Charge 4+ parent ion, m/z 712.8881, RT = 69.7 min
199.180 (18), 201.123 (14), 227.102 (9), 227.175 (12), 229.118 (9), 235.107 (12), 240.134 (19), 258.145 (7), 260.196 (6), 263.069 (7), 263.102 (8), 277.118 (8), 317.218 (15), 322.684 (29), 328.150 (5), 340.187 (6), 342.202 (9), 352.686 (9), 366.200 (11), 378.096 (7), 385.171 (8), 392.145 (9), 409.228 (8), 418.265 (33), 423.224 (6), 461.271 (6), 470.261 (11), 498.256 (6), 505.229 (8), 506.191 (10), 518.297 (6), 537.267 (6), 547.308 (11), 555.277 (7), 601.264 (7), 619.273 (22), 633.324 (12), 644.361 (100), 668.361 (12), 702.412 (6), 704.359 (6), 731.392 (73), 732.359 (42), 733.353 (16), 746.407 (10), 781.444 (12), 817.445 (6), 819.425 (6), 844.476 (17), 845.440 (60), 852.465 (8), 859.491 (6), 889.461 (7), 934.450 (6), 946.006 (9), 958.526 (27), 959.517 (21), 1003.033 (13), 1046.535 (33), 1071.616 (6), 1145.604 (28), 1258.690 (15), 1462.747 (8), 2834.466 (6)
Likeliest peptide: M[Oxidation]DDKLIIILDFEKIVSDISPETGLK
Match probability: 99%
Alternatives: nothing close
Modified residues: oxidation on M1
Elemental formula: C128H214N28O42S
Calculated monoisotopic mass: 2847.5191 Da
Error: +1.5 ppm
Intensity explained: 86%
Protein match: Stage 0 sporulation protein A homolog (cheV, C7G6V9)
Protein positions: 133-157
Order not fixed by the main ion series: M1-D2, D10-E12, S16-D17, L24-K25
Peak identities:
int LI-CO: 199.180
y4-NH3++: 201.123
int PE: 227.102
int LI: 227.175
int LD: 229.118
int DF-CO: 235.107
int EK-H2O: 240.134
int EK: 258.145
y2+: 260.196
b2+: 263.069
int DF: 263.102
int FE: 277.118
y3+: 317.218
y6++: 322.684
int PET: 328.150
int ILD: 342.202
y7++: 366.200
b3+: 378.096
int PETG: 385.171
int DFE: 392.145
y4+: 418.265
b7++: 423.224
int PETGL: 498.256
int LDFE: 505.229
b4+: 506.191
int FEKI: 518.297
y5+: 547.308
b5-CH4SO+: 555.277
b5-H2O+: 601.264
b5+: 619.273
y6+: 644.361
b6-CH4SO+: 668.361
a6+: 704.359
y7+: 731.392
b6+: 732.359
b7-CH4SO+: 781.444
a7+: 817.445
y8+: 844.476
b7+: 845.440
b14++: 852.465
y16++: 889.461
y17++: 946.006
b8+: 958.526
b17++: 1003.033
y10+: 1046.535
b9+: 1071.616
y11+: 1145.604
y12+: 1258.690
b12+: 1462.747

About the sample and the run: Source species: Roseburia intestinalis L1-82. Protease for the digest: trypsin. MS2 spectra: HCD, acquired on Q Exactive.